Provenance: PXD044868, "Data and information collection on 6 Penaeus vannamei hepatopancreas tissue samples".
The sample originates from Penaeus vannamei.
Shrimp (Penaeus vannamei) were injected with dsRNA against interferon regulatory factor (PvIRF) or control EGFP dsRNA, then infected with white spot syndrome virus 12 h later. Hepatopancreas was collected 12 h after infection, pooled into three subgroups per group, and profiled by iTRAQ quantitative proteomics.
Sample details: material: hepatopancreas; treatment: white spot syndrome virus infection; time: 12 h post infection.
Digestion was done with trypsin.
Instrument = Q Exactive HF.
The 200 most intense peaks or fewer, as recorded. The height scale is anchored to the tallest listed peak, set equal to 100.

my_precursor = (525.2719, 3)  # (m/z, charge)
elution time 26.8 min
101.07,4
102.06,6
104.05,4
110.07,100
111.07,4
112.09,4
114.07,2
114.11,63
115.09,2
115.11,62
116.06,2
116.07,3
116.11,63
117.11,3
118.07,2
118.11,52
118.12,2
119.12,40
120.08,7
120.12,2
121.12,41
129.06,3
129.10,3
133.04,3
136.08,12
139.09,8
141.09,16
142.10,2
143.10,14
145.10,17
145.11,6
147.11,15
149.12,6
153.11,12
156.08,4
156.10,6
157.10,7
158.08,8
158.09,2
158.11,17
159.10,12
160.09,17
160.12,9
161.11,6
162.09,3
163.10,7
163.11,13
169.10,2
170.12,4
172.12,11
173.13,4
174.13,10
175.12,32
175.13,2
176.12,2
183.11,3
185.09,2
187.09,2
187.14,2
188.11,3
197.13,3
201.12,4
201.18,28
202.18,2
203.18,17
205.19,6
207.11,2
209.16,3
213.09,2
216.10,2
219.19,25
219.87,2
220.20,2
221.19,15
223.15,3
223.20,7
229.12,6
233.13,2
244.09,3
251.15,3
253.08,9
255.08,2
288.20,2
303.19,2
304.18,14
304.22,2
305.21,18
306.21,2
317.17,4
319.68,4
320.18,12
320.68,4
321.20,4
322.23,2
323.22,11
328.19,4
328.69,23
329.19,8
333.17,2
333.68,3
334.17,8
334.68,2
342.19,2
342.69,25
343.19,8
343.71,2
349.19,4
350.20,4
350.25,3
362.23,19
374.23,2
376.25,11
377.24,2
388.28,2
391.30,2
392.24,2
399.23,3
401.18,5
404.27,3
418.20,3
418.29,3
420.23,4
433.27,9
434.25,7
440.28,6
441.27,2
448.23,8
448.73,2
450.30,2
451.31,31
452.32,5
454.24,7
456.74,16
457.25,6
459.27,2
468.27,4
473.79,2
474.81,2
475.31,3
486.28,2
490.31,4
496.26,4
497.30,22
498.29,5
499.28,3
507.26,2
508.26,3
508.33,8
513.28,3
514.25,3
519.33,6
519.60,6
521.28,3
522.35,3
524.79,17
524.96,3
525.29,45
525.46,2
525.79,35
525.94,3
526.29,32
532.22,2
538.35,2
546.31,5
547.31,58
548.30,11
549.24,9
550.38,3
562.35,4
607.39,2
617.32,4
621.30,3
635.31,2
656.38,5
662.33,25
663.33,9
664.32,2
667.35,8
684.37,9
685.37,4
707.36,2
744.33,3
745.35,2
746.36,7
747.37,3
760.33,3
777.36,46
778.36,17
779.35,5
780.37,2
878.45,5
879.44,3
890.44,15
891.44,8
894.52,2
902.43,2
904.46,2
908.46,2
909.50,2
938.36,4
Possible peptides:
  [+304.2054]-AGNHIDIMNER 99%
Modifications: an iTRAQ 8-plex tag on the N-terminus
Chemical formula: C58[13C]7H108N21[15N]O21S
Monoisotopic mass: 1572.7985 Da
Matched intensity: 46%
Bonds covered: 9 of 10
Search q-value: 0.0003
Observed mass: 1572.794 Da
Order not fixed by the main ion series: N9-E10
Assignments: 102.06 is imm(E) | 104.05 is imm(M) | 110.07 is imm(H) | 111.07 is imm(H) isotope | 112.09 is imm(R-NH3) | 114.11 is tag reporter | 115.11 is tag reporter | 116.11 is tag reporter | 117.11 is tag reporter | 118.11 is tag reporter | 118.12 is tag reporter | 119.12 is tag reporter | 120.12 is tag reporter | 121.12 is tag reporter | 158.09 is y1-NH3 | 175.12 is y1 | 333.68 is b4-H2O^2+ | 334.17 is b4-NH3^2+ | 334.68 is b4-NH3^2+ isotope | 342.69 is b4^2+ | 343.19 is b4^2+ isotope | 376.25 is b1 | 399.23 is b5^2+ | 401.18 is y3-NH3 | 418.20 is y3 | 433.27 is b2 | 448.23 is b6-NH3^2+ | 456.74 is b6^2+ | 457.25 is b6^2+ isotope | 513.28 is b7^2+ | 514.25 is y8^2+ | 519.33 is a3 | 519.60 is precursor-NH3^3+ | 532.22 is y4-NH3 | 547.31 is b3 | 549.24 is y4 | 656.38 is a4 | 662.33 is y5 | 663.33 is y5 isotope | 667.35 is b4-NH3 | 684.37 is b4 | 685.37 is b4 isotope | 760.33 is y6-NH3 | 777.36 is y6 | 778.36 is y6 isotope | 779.35 is y6 2nd isotope | 890.44 is y7 | 891.44 is y7 isotope